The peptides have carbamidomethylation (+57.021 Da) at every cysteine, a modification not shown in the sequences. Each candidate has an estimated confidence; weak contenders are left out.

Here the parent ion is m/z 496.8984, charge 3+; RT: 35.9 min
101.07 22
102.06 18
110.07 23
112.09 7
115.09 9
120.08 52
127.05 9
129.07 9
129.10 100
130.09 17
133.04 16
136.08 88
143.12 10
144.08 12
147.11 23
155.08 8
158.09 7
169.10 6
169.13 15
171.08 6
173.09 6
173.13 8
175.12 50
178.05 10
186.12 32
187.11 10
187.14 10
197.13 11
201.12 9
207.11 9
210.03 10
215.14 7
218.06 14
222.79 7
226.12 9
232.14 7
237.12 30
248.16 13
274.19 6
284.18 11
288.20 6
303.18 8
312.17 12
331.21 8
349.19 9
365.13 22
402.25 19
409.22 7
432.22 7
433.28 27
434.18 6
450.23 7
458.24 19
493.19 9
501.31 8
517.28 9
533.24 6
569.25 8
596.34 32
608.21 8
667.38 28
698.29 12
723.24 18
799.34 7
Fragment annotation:
  101.07 imm. Q
  120.08 imm. F
  129.10 y1-H2O
  130.09 y1-NH3
  133.04 a1
  136.08 imm. Y
  147.11 y1
  218.06 b2
  248.16 y2
  349.19 int YGK
  365.13 b3
  433.28 y4
  450.23 int YGKT
  493.19 b4
  596.34 y5
  608.21 b5
  667.38 y6
  723.24 b6
Candidate sequences:
1. CGFQDDVAYGKTK, probability 99%
Theoretical neutral mass: 1487.6715 Da
Mass error: +1.3 ppm
Intensity explained: 49%
From protein: Unconventional myosin-Id (MYO1D, O94832)
Organism: Homo sapiens
Residues whose order the peaks leave open: C1-G2, G10-K11

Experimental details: The origin of the sample is Homo sapiens. Sample details: material: colon tissue; method: LC-MS/MS, Q Exactive HF. Proteins were digested with trypsin. Peptides were fragmented with HCD.